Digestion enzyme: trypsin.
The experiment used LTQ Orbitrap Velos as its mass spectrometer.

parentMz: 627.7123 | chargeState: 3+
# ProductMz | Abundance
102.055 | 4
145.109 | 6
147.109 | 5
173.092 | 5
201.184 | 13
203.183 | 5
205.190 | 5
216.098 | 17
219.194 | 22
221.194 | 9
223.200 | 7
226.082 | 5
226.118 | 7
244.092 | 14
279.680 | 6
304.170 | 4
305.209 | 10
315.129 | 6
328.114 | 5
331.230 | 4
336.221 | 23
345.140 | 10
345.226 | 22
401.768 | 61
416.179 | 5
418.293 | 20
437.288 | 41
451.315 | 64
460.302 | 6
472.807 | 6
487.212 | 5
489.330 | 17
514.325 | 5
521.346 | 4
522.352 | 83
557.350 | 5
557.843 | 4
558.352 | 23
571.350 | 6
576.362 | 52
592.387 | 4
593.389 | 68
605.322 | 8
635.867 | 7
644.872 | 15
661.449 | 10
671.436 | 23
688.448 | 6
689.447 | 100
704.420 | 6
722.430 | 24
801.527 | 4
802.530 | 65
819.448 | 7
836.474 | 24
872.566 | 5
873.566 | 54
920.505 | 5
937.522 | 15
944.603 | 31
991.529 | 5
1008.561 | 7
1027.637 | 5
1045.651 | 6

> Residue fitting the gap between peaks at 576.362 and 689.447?
They sit 113.085 apart, and that matches leucine or isoleucine (L/I) (residue mass 113.084).

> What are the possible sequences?
[iTRAQ8plex]-LASILAATNEAAK[iTRAQ8plex] [99%]

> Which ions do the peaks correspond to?
| m/z | ion |
|---|---|
| 689.447 | b_4+ |
| 522.352 | y_2+ |
| 593.389 | y_3+ |
| 802.530 | b_5+ |
| 451.315 | y_1+ |
| 873.566 | b_6+ |
| 576.362 | b_3+ |
| 944.603 | b_7+ |
| 836.474 | y_5+ |
| 722.430 | y_4+ |
| 671.436 | b_4-H2O+ |
| 558.352 | b_3-H2O+ |
| 418.293 | b_1+ |
| 489.330 | b_2+ |
| 216.098 | internal TN |
| 937.522 | y_6+ |
| 644.872 | y_10-NH3++ |
| 244.092 | internal NE |
| 345.140 | internal TNE |
| 305.209 | cleaved tag |
| 661.449 | a_4+ |
| 819.448 | y_5-NH3+ |
| 1008.561 | y_7+ |
| 1045.651 | b_8+ |
| 315.129 | internal NEA |
| 704.420 | y_4-H2O+ |
| 991.529 | y_7-NH3+ |
| 173.092 | internal AT |
| 226.082 | internal NE-H2O |
| 1027.637 | b_8-H2O+ |
| 102.055 | immonium E |

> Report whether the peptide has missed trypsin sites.
Missed sites: 0.

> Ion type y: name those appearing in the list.
y1, y2, y3, y4, y5, y6 and y7.

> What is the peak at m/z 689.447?
m/z 689.447 is labelled b_4+, which refers to the first 4 residues (LASI), charge 1+.

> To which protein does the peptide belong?
Ancillary SecYEG translocon subunit/Cell division coordinator CpoB TPR domain-containing protein (PTTT1_LOCUS40131, A0A8J9SBI4), residues 353 to 365.